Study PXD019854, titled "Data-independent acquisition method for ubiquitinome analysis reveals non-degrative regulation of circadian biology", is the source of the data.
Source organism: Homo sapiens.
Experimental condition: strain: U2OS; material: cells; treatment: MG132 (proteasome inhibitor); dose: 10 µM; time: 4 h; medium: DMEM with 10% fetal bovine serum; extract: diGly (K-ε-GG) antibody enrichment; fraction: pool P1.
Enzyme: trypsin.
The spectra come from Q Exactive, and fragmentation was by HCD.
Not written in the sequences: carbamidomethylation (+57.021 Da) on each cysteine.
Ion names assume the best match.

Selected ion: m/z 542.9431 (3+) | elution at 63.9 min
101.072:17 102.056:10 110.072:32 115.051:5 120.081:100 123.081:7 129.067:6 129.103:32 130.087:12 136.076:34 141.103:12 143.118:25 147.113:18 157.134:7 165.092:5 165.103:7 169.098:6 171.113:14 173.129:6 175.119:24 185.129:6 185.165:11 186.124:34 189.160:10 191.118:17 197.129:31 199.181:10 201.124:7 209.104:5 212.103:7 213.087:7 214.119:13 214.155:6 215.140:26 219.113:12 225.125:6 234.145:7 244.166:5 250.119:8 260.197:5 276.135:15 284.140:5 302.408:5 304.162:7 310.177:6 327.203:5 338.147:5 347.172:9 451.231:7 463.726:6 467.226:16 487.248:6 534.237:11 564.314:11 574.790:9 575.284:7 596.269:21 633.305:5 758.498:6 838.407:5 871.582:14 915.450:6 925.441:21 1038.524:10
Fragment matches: 175.119: y1 +R, 304.162: y2 +E, 467.226: y3 +Y, 596.269: y4 +E, 838.407: y5 +K[+114.0429], 925.441: y6 +S, 1038.524: y7 +I, 574.790: y8-H2O++, 575.284: y8-NH3++, 225.125: b2-H2O, 102.056: a1, 215.140: a2, 347.172: internal AFQ, 101.072: imm Q, 120.081: imm F, 136.076: imm Y
Best hit: ELAFQISK[+114.0429]EYER - very high
Calculated monoisotopic mass: 1625.8049 Da
Error: +1.6 ppm
Cleavages seen: 7 of 11
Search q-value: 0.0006
Observed mass: 1625.807 Da
Order not fixed by the main ion series: E1-Q5